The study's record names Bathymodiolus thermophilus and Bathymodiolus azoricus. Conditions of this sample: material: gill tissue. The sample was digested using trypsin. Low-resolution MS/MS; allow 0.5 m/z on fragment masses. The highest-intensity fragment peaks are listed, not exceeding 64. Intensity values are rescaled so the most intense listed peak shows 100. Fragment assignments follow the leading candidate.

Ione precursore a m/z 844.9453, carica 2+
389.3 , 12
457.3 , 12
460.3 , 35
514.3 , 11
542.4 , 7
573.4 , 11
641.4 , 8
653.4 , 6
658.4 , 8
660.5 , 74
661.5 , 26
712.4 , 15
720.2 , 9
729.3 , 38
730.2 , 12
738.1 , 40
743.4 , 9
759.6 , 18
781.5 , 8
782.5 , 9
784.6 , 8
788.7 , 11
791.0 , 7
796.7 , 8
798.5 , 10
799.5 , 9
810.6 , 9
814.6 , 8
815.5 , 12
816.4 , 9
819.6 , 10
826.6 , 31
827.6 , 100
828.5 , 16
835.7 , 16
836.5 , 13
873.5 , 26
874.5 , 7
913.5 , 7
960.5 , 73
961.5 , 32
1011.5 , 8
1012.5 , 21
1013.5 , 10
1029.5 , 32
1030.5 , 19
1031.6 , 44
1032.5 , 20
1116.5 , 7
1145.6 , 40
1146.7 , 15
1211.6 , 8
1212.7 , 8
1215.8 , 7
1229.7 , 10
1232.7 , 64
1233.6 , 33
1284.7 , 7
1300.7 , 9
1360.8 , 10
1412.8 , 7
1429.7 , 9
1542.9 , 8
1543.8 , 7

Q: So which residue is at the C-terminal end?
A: Lysine (K).

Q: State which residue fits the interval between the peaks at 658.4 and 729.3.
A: The residue matching the gap of 70.9 is alanine (A), residue mass 71.0.

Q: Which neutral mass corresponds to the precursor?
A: That works out to 1687.876 Da: (m/z − 1.00728) × 2.

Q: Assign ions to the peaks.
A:
- y3 +EIK, 389.3
- y4 +A, 460.3
- y6 +SI, 660.5
- y7 +V, 759.6
- y8 +N, 873.5
- y9 +S, 960.5
- y10 +A, 1031.6
- y11 +N, 1145.6
- y12 +S, 1232.7
- y13 +Q, 1360.8
- y14++ +N, 738.1
- y15++ +T, 788.7
- b4, 457.3
- b6 +SN, 658.4
- b7 +A, 729.3
- b10 +SNV, 1029.5
- b11 +S, 1116.5
- b12 +I, 1229.7
- b13 +A, 1300.7
- b14 +E, 1429.7
- b15 +I, 1542.9
- y12-NH3, 1215.8
- b6-NH3, 641.4
- b7-NH3, 712.4
- b9-NH3, 913.5
- b10-H2O, 1011.5
- b10-NH3, 1012.5
- b12-H2O, 1211.6
- b14-NH3, 1412.8
- y5 or y11++, 573.4
- y6 13C, 661.5
- b7 13C, 730.2
- y8 13C, 874.5
- y9 13C, 961.5
- b10 13C, 1030.5
- y10 13C, 1032.5
- y11 13C, 1146.7
- y12 13C, 1233.6
- b15 13C, 1543.8

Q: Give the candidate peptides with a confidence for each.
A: ITNQSNASNVSIAEIK
Assignment confidence: very strong
Other contenders: n/a

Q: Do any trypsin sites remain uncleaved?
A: No, none.

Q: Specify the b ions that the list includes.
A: b4, b6, b7, b10, b11, b12, b13, b14 and b15.

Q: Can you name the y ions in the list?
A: y3, y4, y6, y7, y8, y9, y10, y11, y12, y13, y14 and y15.

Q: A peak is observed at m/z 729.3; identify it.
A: m/z 729.3 is assigned as b7, that is, the first 7 residues (ITNQSNA), charge 1+.